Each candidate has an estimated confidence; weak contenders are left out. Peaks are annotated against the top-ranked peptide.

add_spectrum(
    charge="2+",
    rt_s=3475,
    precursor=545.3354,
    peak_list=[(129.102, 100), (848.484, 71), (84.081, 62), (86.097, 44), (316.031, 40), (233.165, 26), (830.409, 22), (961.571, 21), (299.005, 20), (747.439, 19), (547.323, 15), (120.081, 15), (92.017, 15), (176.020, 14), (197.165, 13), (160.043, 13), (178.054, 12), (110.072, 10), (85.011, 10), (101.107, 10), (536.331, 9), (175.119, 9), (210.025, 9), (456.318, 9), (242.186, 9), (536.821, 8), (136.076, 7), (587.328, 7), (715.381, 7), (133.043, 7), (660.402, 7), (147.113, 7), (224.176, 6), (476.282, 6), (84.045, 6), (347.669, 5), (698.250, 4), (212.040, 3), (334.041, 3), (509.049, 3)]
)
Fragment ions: 175.119 y_1, 476.282 y_4, 547.323 y_5, 660.402 y_6, 747.439 y_7, 848.484 y_8, 961.571 y_9, 242.186 b_2, 224.176 b_2-H2O, 101.107 a_1, 536.331 prec-H2O^2, 536.821 prec-NH3^2, 84.081 imm. K-NH3, 86.097 imm. L/I
Suggested sequence: KITSIALSTR (99%)
PTMs: none | Share of listed intensity explained: 43% | Bond coverage: 7 of 9 | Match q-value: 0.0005

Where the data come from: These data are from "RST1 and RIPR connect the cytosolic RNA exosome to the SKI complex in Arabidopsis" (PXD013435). The sample derives from Arabidopsis thaliana. Proteins were subjected to digestion with trypsin. Instrument: Q Exactive.